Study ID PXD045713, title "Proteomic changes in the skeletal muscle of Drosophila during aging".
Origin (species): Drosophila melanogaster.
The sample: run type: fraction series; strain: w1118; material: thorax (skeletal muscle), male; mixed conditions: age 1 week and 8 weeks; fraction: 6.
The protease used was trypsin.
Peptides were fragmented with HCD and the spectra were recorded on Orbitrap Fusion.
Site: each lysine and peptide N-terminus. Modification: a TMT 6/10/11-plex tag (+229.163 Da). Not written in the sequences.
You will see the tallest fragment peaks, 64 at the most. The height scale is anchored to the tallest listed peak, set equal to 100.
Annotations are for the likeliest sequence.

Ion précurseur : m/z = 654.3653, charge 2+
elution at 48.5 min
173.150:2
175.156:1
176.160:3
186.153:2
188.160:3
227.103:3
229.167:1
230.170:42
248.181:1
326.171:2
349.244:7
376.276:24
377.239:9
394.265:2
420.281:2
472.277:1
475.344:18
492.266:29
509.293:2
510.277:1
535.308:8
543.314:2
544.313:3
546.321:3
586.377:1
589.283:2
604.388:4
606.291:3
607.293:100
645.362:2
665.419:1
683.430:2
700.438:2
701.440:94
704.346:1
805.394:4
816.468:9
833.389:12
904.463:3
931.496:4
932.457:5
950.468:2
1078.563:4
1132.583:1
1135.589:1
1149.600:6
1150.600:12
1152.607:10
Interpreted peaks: 376.276 -> y1 +K; 475.344 -> y2 +V; 604.388 -> y3 +E; 701.440 -> y4 +P; 816.468 -> y5 +D; 931.496 -> y6 +D; 377.239 -> b1 +F; 492.266 -> b2 +D; 607.293 -> b3 +D; 704.346 -> b4 +P; 833.389 -> b5 +E; 932.457 -> b6 +V; 586.377 -> y3-H2O; 683.430 -> y4-H2O; 589.283 -> b3-H2O; 349.244 -> a1; 805.394 -> a5; 904.463 -> a6; 645.362 -> p-H2O++; 227.103 -> PE internal; 326.171 -> PEV internal; 230.170 -> whole tag
Likeliest peptide: FDDPEVK
Probability correct: 99%
Calculated mass: 1306.7175 Da | Precursor mass error: -1.1 ppm | Intensity explained: 83% | Cleavages seen: 6 of 6 | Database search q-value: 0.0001 | Source protein: Heat shock 70 kDa protein cognate 5 (Hsc70-5, P29845) | Protein positions: 127-133 | Residues the ladder does not order: none